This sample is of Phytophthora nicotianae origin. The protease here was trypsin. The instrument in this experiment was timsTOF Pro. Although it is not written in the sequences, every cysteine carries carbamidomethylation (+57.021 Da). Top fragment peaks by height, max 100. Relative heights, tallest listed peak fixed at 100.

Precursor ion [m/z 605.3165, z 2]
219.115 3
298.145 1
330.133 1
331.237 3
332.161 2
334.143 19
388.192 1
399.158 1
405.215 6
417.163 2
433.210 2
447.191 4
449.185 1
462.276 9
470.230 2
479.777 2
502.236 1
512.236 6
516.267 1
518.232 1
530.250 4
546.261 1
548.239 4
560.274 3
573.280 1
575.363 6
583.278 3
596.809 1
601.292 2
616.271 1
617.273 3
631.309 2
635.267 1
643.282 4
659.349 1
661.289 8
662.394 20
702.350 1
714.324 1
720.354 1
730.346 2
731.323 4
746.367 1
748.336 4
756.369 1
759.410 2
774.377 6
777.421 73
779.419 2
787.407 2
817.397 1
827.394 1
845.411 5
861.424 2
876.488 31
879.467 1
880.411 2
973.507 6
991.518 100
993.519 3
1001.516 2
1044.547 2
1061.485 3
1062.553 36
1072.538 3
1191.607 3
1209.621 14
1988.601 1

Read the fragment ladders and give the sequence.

The precursor's neutral mass is 1208.618 Da, given m/z 605.3165 and charge 2+.

The y ladder begins at 19.018 (water plus a proton) and is read from the C-terminus:
y ion 331.237: +312.219 = maybe R + R
y ion 462.276: +131.039 = M
y ion 575.363: +113.087 = L/I
y ion 662.394: +87.031 = S
y ion 777.421: +115.027 = D
y ion 876.488: +99.067 = V
y ion 991.518: +115.030 = D
y ion 1062.553: +71.035 = A
Subtracting the last y ion from MH+: 147.07 = F

b series, read from the N-terminus, beginning at a proton (1.007):
b2 219.115: +218.108 = a mass that would fit A + F
b3 334.143: +115.028 = D
b4 433.210: +99.067 = V
b5 548.239: +115.029 = D
b6 635.267: +87.028 = S

The steps fix FADVDSLM[gap 312.219], where a mass stands for residues that they leave open. Each L may be isoleucine.

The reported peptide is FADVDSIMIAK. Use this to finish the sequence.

IAK accounts for the 312.219 gap (calc. 312.216).
The peptide's calculated mass is 1208.611 Da.

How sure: firm, 99%
Identified fragments: 331.237 y3 +IAK; 462.276 y4 +M; 575.363 y5 +I; 662.394 y6 +S; 777.421 y7 +D; 876.488 y8 +V; 991.518 y9 +D; 1062.553 y10 +A; 219.115 b2 +FA; 334.143 b3 +D; 433.210 b4 +V; 548.239 b5 +D; 635.267 b6 +S; 759.410 y7-H2O; 973.507 y9-H2O; 1044.547 y10-H2O; 730.346 b7-H2O; 405.215 a4; 596.809 precursor-NH3++; 1209.621 precursor; 330.133 int DVD; 417.163 int DVDS; 447.191 int DSIM